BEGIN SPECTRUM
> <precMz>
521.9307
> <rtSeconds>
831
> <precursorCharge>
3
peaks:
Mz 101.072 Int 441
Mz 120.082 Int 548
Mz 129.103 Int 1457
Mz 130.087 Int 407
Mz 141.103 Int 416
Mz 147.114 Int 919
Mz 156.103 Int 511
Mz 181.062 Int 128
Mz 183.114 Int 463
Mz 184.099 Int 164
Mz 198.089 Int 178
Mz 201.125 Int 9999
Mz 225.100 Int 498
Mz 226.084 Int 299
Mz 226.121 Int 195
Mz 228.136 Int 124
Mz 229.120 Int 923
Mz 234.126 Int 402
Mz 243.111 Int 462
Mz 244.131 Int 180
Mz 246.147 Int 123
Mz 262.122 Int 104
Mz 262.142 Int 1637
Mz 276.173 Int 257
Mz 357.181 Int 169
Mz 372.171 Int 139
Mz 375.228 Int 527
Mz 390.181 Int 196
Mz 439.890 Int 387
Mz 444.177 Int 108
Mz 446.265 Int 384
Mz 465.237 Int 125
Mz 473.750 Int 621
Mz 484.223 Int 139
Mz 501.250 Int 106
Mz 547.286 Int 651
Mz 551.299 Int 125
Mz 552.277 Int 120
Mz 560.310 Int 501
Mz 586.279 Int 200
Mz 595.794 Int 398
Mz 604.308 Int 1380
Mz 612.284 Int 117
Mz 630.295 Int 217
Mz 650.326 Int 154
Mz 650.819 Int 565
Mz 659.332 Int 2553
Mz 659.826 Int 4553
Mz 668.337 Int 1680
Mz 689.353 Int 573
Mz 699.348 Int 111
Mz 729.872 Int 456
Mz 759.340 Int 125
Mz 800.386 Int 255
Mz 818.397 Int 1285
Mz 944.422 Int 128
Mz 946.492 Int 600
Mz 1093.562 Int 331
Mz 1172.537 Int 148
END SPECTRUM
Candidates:
#1 DIQNFKEENALDK [0.99]
PTMs: none
Chemical formula: C67H106N18O25
Calculated mass: 1562.7577 Da
Precursor error: +8.1 ppm
Share of listed intensity explained: 85%
Backbone bonds with an ion: 11 of 12
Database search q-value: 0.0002
Protein match: Inositol-3-phosphate synthase (INO1, P11986)
Location: 226-238
Organism: Saccharomyces cerevisiae
Peak annotations: imm(Q) (101.072), imm(F) (120.082), y1-H2O (129.103), y1-NH3 (130.087), y1 (147.114), a2 (201.125), b2 (229.120), internal-NF-CO (234.126), internal-QN (243.111), y2-H2O (244.131), internal-NF (262.122), y2 (262.142), internal-FK (276.173), b3 (357.181), y3 (375.228), internal-QNF (390.181), internal-EENA (444.177), y4 (446.265), y8-NH3^2+ (465.237), y8^2+ (473.750), y9^2+ (547.286), y5 (560.310), b10-H2O^2+ (586.279), y10-NH3^2+ (595.794), y10^2+ (604.308), y11-H2O^2+ (659.332), y11-NH3^2+ (659.826), y11^2+ (668.337), y6 (689.353), y7-H2O (800.386), y7 (818.397), y8 (946.492), y9 (1093.562), b10-NH3 (1172.537)

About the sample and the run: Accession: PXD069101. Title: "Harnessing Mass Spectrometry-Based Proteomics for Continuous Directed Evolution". Organism: Saccharomyces cerevisiae. Conditions of this sample: method: nano C18 LC, Orbitrap Fusion DDA, label-free. The proteins underwent trypsin digestion. Fragmentation used: HCD.